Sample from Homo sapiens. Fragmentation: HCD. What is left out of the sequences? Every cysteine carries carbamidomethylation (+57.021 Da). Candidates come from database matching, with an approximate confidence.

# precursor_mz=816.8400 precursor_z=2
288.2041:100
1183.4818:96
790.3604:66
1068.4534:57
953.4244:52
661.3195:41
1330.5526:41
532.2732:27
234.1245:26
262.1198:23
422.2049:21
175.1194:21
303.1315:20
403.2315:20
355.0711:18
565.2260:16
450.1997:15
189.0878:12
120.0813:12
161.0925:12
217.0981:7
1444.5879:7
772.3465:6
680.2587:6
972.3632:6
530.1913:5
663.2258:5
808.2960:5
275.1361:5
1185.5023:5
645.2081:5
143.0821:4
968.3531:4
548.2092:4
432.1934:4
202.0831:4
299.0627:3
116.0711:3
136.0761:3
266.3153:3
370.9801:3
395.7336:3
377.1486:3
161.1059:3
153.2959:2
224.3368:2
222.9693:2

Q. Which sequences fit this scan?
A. TSNFDDYEEEDIR, near certain

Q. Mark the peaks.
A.
immonium F: 120.0813
immonium Y: 136.0761
a2: 161.0925
y1: 175.1194
b2: 189.0878
int SN: 202.0831
int NF-CO: 234.1245
int NF: 262.1198
a3: 275.1361
y2: 288.2041
b3: 303.1315
int NFD: 377.1486
y3: 403.2315
a4: 422.2049
b4-H2O: 432.1934
b4: 450.1997
y4: 532.2732
b5: 565.2260
y5: 661.3195
b6-NH3: 663.2258
b6: 680.2587
y6-H2O: 772.3465
y6: 790.3604
y7: 953.4244
b8: 972.3632
y8: 1068.4534
y9: 1183.4818
y10: 1330.5526
y11: 1444.5879

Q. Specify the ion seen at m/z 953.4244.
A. Assignment for m/z 953.4244: y7, i.e. the last 7 residues (YEEEDIR), charge 1+.